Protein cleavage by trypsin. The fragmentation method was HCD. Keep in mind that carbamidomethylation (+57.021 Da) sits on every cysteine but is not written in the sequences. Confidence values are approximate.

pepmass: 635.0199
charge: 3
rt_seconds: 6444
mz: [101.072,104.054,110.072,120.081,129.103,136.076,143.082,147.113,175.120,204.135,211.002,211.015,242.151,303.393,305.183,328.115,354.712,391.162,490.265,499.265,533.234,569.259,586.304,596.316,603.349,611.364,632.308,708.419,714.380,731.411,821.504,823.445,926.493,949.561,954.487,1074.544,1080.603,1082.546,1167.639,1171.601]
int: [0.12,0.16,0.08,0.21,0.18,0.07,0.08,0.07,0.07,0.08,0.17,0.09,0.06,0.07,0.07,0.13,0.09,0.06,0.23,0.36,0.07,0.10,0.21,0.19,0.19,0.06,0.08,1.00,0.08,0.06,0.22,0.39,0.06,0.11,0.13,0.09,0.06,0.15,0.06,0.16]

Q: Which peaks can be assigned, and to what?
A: imm. Q 101.07 | imm. M 104.05 | imm. H 110.07 | y1 175.12 | internal QL 242.15 | y6++ 354.71 | b4 499.27 | b5 596.32 | y5 611.36 | y6 708.42 | y7 821.50 | b7 823.45 | a8 926.49 | y8 949.56 | b8 954.49 | y9 1080.60 | b9 1082.55

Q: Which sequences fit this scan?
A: RINDPLNMQLPSHLVR (very high, 99%)

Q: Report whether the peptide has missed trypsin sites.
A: Cleavage did not occur after R1; the total is 1.

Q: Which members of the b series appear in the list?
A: b4, b5, b7, b8 and b9.

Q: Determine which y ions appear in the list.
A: y1, y5, y6, y7, y8 and y9.